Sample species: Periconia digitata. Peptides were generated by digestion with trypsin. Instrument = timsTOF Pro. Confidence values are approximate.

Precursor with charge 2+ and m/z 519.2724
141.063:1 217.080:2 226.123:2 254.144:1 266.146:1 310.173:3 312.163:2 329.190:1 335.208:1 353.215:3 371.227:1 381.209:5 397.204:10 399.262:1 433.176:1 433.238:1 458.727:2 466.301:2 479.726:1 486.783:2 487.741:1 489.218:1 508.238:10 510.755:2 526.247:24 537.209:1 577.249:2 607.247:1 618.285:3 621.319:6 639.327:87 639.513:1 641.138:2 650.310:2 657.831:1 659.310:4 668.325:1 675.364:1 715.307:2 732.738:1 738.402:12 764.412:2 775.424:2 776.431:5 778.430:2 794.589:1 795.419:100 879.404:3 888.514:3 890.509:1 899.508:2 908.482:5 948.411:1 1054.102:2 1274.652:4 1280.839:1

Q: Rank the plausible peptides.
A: ELGVIESYK
Reliability: 0.99

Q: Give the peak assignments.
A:
y2 310.173
y3 397.204
y4 526.247
y5 639.327
y6 738.402
y7 795.419
y4-18 508.238
y5-18 621.319
b4-18 381.209
internal ES 217.080

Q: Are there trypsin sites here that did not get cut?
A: Count: 0.

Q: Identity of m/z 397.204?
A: m/z 397.204 is y3: the last 3 residues (SYK), charge 1+.

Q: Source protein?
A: T-complex protein 1 subunit beta (PDIGIT_LOCUS14949, A0A9W4XRN8), residues 489 to 497.